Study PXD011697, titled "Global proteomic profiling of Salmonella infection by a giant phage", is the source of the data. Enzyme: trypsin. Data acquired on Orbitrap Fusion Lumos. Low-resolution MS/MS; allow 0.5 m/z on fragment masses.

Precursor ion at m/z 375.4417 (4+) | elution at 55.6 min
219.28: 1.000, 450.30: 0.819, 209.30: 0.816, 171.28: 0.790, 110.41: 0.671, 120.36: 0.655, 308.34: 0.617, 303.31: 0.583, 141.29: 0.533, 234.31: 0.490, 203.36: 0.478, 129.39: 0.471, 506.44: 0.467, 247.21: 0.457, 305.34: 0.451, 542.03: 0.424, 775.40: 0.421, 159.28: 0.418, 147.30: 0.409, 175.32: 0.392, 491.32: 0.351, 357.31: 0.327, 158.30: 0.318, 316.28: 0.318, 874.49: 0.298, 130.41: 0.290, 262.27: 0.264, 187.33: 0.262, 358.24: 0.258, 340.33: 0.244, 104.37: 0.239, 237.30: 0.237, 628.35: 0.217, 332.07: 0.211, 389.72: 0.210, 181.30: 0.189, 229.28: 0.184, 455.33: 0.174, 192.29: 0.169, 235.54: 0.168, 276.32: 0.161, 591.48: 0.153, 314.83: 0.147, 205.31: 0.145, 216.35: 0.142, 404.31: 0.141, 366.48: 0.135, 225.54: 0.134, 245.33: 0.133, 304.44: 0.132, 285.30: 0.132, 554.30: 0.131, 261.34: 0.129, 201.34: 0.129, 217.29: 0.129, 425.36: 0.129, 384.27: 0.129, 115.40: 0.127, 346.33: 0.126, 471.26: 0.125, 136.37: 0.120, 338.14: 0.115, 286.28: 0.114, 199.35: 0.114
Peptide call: ADMVAHVFHSVASK
Confidence in the match: high, 99%
Mods: none | Elemental formula: C66H103N19O19S | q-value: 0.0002 | Stretches of unproven order: A1-D2
Fragment ions: 147.30 [y1 +K] | 234.31 [y2 +S] | 305.34 [y3 +A] | 404.31 [y4 +V] | 491.32 [y5 +S] | 628.35 [y6 +H] | 314.83 [y6^2] | 775.40 [y7 +F] | 874.49 [y8 +V] | 506.44 [y9^2 +H] | 338.14 [y9^3] | 542.03 [y10^2 +A] | 591.48 [y11^2 +V] | 187.33 [b2 +AD] | 159.28 [a2] | 110.41 [Imm-H] | 120.36 [Imm-F]